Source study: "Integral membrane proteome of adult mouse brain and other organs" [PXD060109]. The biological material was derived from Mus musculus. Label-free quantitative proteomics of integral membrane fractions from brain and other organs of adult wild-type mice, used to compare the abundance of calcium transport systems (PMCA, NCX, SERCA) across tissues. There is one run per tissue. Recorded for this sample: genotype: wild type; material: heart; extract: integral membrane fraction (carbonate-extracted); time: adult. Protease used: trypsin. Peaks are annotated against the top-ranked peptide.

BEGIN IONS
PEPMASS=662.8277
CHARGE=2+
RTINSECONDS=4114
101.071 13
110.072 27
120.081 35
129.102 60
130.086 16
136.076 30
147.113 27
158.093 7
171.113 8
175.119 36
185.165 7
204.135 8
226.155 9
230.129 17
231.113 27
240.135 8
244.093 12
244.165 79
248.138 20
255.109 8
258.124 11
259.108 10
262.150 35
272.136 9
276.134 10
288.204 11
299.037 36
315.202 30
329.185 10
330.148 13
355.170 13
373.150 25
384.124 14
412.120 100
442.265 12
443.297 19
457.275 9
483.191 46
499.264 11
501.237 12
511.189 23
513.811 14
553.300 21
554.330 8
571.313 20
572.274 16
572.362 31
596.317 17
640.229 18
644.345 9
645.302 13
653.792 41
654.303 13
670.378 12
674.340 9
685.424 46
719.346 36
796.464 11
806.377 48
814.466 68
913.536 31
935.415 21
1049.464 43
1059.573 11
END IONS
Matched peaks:
- 147.113: y1
- 244.165: y2
- 315.202: y3
- 443.297: y4
- 685.424: y6
- 814.466: y7
- 913.536: y8
- 457.275: y8 2+
- 513.811: y9 2+
- 299.037: b2
- 412.120: b3
- 511.189: b4
- 640.229: b5
- 129.102: y1-H2O
- 130.086: y1-NH3
- 226.155: y2-H2O
- 554.330: y5-H2O
- 384.124: a3
- 483.191: a4
- 329.185: int EKA
- 442.265: int IEKA
First choice: M[Oxidation]C[Trioxidation]LVEIEKAPK (very likely)
Calculated mass: 1323.6414 Da
Precursor mass error: -0.4 ppm
Backbone bonds with an ion: 8 of 10
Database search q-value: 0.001